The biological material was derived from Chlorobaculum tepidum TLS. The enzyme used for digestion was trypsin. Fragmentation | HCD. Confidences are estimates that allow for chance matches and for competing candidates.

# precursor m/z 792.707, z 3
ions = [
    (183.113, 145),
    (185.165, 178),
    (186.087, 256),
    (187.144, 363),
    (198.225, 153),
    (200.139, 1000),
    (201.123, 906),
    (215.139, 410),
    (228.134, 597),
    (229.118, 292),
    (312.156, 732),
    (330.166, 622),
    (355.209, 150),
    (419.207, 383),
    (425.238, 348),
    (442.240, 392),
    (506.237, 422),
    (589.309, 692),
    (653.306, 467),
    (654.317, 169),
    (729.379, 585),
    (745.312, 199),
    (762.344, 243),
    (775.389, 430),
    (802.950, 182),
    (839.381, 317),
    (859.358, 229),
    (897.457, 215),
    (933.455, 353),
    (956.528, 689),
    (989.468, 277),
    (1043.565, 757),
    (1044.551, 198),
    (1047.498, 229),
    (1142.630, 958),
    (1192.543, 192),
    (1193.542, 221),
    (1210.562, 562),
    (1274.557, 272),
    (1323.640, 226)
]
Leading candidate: NIGQDYANLIYNGTWFSPM[+15.9949]R 90%
Elemental formula: C107H154N28O32S
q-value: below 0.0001
Source protein: Argininosuccinate synthase (argG, Q8KDE0)
Observed mass: 2375.099 Da
Order taken from the database: N1-I2, G3-A7, N8-L9, Y11-T14, P18-R20
Labelled peaks: {"a2": 200.139, "b2": 228.134, "y3-CH4SO": 355.209, "y3": 419.207, "y4-CH4SO": 442.240, "y4": 506.237, "y5-CH4SO": 589.309, "y5": 653.306, "b7-NH3": 745.312, "b7": 762.344, "y6-CH4SO": 775.389, "y6": 839.381, "b8-NH3": 859.358, "y8-CH4SO": 933.455, "b9": 989.468, "y9-CH4SO": 1047.498, "y10-CH4SO": 1210.562, "y10": 1274.557, "y11-CH4SO": 1323.640}